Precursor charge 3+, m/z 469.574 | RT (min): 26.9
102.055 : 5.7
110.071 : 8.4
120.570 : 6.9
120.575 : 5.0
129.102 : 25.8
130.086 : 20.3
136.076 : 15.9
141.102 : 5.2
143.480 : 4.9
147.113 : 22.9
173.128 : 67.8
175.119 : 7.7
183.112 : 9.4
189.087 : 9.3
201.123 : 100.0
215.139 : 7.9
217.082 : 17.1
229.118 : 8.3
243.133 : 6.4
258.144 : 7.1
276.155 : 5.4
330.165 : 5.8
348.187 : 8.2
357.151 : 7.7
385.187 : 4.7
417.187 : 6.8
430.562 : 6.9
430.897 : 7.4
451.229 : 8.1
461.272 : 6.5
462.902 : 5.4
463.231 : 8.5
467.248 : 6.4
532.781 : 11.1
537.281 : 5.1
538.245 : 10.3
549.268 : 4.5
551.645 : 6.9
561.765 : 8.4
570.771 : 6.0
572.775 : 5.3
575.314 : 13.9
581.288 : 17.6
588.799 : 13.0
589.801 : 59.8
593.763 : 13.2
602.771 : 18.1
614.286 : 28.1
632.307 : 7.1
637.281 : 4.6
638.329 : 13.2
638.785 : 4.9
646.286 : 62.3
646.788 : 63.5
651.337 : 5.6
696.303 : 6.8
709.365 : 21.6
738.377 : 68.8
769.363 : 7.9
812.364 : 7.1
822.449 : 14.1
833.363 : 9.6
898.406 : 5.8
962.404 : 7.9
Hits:
- DLNNQLATAM(+31.99)RK [85%]
- anything else [15%]
Molecular formula: C56H99N19O21S
Calculated mass: 1405.6984 Da
Share of listed intensity explained: 34%
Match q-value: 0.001
Observed mass: 1405.700 Da
What each peak is: 201.123 [a2]; 589.801 [y10++]; 129.102 [y1-H2O]; 147.113 [y1]; 709.365 [y6]; 130.086 [y1-NH3]; 581.288 [y10-NH3++]; 822.449 [y7]; 638.329 [y5]; 532.781 [y9++]; 229.118 [b2]; 357.151 [internal NNQ]; 467.248 [y8-NH3++]; 537.281 [y4]

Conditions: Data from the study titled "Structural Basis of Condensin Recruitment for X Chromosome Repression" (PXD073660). The origin of the sample is Caenorhabditis elegans. Experimental condition: treatment: BS3 cross-linking; dose: 0.5 mM BS3; extract: in-gel trypsin digest of cross-linked bands. Protease used: trypsin. Instrument | Orbitrap Ascend.